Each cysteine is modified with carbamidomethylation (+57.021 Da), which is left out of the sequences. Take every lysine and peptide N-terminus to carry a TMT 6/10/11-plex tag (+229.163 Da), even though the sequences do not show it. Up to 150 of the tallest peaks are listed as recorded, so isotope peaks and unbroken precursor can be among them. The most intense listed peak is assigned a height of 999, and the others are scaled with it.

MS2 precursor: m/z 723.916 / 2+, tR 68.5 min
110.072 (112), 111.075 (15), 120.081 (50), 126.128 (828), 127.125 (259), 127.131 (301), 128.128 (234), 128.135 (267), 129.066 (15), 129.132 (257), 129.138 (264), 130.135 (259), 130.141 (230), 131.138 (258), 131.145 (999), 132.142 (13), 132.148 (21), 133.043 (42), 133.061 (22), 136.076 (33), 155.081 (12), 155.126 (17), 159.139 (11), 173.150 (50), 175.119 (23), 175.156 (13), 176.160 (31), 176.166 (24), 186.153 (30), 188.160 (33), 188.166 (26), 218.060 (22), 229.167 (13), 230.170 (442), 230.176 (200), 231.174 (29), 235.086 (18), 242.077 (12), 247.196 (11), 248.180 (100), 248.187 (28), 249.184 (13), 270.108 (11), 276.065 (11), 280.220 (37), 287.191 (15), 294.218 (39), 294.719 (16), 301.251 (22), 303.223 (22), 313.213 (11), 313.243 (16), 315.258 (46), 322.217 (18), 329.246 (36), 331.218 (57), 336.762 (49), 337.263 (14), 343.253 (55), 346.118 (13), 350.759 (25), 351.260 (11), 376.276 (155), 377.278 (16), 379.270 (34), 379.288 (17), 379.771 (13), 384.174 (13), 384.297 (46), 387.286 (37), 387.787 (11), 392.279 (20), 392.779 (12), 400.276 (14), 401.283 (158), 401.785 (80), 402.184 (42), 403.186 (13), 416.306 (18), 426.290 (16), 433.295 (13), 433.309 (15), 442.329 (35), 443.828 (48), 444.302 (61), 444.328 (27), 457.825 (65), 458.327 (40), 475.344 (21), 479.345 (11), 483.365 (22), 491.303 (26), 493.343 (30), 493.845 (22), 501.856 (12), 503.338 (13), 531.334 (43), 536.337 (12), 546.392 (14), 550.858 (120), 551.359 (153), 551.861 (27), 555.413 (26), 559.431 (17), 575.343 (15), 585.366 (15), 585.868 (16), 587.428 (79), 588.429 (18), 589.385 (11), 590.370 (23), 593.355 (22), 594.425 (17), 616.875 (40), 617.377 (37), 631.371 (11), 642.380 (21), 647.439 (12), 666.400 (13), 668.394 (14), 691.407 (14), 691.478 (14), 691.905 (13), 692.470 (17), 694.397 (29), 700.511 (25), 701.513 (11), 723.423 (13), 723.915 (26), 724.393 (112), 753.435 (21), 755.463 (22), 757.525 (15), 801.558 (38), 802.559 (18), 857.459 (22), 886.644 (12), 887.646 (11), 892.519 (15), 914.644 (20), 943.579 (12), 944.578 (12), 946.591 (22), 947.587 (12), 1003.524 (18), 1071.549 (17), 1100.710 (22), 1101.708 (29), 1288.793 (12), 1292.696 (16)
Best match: TLSYYVDK
Estimated confidence: almost certain, 99%
Mods: only the fixed ones
Calculated mass: 1445.8172 Da
Cleavages seen: 7 of 7
Protein: Pleckstrin homology-like domain family B member 1 (PHLDB1, Q86UU1)
Residues: 1286-1293
Taxon: Homo sapiens
Precursor neutral mass: 1445.817 Da
Residues the ladder does not order: none
Peak labels: 376.28 = y1; 491.30 = y2; 590.37 = y3; 753.44 = y4; 1003.52 = y6; 331.22 = b1; 444.30 = b2; 531.33 = b3; 694.40 = b4; 857.46 = b5; 1071.55 = b7; 426.29 = b2-H2O; 303.22 = a1; 416.31 = a2; 503.34 = a3; 666.40 = a4; 723.92 = precursor++; 136.08 = imm(Y); 230.17 = tag ion; 126.13 = reporter; 127.13 = reporter; 127.13 = reporter; 128.13 = reporter; 128.14 = reporter; 129.13 = reporter; 129.14 = reporter; 130.14 = reporter; 130.14 = reporter; 131.14 = reporter; 131.15 = reporter; 132.14 = reporter iso1; 132.15 = reporter iso1; 231.17 = tag ion iso1; 377.28 = y1 iso1

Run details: The analysed material came from Homo sapiens. Experimental condition: run type: fraction series; material: cells; fraction: 5. Proteins were digested with trypsin. Setup: Q Exactive HF, HCD.